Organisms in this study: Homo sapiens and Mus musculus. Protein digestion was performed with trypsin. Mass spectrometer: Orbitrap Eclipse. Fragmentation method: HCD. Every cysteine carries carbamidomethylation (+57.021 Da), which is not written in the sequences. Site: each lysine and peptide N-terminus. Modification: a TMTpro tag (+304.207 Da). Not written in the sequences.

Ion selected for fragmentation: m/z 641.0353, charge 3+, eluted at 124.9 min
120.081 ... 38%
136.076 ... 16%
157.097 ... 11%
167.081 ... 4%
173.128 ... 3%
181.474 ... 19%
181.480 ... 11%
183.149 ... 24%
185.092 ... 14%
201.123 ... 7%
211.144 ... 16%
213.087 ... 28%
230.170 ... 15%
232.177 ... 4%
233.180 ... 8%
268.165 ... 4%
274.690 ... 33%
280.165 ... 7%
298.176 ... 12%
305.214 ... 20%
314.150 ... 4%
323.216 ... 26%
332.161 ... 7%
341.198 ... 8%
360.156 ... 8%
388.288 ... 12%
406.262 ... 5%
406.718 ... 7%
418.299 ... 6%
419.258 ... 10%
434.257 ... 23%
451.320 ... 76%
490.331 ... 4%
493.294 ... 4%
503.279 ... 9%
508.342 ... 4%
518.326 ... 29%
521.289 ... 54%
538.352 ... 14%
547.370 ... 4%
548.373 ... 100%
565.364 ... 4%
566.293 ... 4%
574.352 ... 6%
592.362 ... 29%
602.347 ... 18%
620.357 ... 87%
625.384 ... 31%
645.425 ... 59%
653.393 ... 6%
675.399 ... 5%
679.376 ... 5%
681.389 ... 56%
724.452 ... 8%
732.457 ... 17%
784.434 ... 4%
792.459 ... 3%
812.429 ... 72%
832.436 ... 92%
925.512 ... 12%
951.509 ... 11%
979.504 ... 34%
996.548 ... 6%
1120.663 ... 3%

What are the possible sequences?
ESVPDFPLSPPK
How sure: 99%

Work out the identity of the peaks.
immonium F 120.08
internal-SP-CO 157.10
internal-SP-H2O 167.08
internal-LS-CO 173.13
internal-PL-CO 183.15
internal-SP 185.09
internal-LS 201.12
internal-PL 211.14
internal-PD 213.09
y2 2+ 274.69
internal-PLS-H2O 280.17
internal-PLS 298.18
whole tag 305.21
y3 2+ 323.22
internal-PDF 360.16
a1 406.26
b1 434.26
y1 451.32
a2 493.29
b2-H2O 503.28
b2 521.29
y2 548.37
a3 592.36
b3-H2O 602.35
b3 620.36
y3 645.43
y4 732.46
b5 832.44
a6 951.51
b6 979.50
Probably co-isolated: NVYMLATTVSSK, 3+, precursor 641.37. Ions: b2 518.33, y2 538.35, y3 625.38, b3 681.39, y4 724.45, b4 812.43, b5 925.51, b6 996.55